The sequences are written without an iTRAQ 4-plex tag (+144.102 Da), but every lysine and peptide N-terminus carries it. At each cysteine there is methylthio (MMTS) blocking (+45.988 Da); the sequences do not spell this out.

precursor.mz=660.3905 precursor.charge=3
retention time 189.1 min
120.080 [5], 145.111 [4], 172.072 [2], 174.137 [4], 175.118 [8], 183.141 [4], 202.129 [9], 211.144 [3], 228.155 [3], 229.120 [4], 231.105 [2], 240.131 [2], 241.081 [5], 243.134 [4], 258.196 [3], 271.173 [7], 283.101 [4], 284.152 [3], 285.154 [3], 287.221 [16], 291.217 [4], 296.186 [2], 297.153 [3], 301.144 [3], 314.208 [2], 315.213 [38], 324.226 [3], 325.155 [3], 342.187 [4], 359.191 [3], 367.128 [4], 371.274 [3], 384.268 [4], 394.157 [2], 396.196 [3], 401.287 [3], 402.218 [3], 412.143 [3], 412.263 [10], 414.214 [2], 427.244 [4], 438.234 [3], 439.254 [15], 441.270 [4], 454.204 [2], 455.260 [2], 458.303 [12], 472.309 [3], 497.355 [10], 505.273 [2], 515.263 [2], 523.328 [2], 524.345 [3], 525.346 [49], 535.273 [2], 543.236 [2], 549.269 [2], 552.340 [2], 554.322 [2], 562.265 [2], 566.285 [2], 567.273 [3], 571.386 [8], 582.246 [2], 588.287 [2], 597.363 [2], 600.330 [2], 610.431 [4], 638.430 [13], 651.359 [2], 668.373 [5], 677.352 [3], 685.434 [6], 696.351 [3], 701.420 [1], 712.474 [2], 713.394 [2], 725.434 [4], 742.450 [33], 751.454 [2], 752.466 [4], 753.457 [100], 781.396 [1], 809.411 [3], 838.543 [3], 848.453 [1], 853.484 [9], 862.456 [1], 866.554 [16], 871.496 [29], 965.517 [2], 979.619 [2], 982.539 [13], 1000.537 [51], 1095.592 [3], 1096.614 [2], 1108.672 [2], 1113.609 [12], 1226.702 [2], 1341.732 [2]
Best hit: GLPLLDLIEEGNLGLIR [0.99]
Modifications: only the fixed ones
Calculated monoisotopic mass: 1978.1585 Da
Intensity explained: 76%
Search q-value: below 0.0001
Order taken from the database: none
Annotation:
753.46: b6
1000.54: y9
525.35: b4
315.21: b2
742.45: y7
871.50: y8
287.22: a2
866.55: b7
439.25: internal PLLD
638.43: b5
982.54: y9-18
458.30: y4
1113.61: y10
412.26: b3
497.36: a4
202.13: b1
853.48: y8-18
571.39: y5
175.12: y1
271.17: y2-17
685.43: y6
427.24: y8-18^2+
441.27: y4-17
384.27: a3
174.14: a1
243.13: internal IE
725.43: y7-17
401.29: y3
211.14: internal LP
285.15: internal GNL
838.54: a7
324.23: internal LPL
1095.59: y10-18
1341.73: y12
172.07: internal GN
979.62: b8
1226.70: y11
1096.61: y10-17
1108.67: b9

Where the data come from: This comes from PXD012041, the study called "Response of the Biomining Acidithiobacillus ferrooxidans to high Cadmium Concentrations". Sample: Acidithiobacillus ferrooxidans ATCC 53993. Sample details: strain: ATCC 53993; material: cells; itraq mix: control (114), adapted to 100 mM CdSO4 (115), 60 min shock in 75 mM CdSO4 (116). Cleaved with trypsin. Source instrument: TripleTOF 5600.